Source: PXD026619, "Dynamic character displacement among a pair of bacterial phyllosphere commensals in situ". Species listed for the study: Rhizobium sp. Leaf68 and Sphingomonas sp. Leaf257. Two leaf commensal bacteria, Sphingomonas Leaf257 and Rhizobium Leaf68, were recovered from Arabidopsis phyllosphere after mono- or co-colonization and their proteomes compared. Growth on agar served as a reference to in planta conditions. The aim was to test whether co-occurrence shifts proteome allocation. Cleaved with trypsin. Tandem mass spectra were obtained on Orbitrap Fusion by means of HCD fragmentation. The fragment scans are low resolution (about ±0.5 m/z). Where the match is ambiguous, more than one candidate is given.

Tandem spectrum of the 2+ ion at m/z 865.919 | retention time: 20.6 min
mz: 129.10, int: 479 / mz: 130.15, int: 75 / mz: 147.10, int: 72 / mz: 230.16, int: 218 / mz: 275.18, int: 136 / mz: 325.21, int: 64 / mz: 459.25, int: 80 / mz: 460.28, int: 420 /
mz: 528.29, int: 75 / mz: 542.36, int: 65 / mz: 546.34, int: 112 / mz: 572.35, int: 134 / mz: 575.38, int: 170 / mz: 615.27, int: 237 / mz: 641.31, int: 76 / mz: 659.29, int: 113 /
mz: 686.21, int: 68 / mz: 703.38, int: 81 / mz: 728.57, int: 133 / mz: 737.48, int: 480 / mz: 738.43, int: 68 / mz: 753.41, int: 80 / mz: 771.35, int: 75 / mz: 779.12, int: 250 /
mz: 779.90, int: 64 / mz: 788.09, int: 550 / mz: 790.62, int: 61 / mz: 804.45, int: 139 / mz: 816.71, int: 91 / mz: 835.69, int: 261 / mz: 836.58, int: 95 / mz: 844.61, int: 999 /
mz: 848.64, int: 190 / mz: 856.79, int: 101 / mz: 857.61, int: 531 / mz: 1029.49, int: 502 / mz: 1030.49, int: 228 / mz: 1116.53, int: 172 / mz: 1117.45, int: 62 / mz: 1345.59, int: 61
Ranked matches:
1. [Carbamyl]-LTKNDSPQTQDGQGAK, moderate
Assigned peaks:
a1	129.10
y1	147.10
a2	230.16
y3	275.18
y5	460.28
y6	575.38
b5	615.27
y7-NH3	686.21
y7	703.38
y14(2+)	737.48
a7	771.35
y15-H2O(2+)	779.12
y15(2+)	788.09
y8	804.45
precursor-H2O(2+)	856.79
y10	1029.49
y10 iso1	1030.49
y11	1116.53
y11 iso1	1117.45
y13	1345.59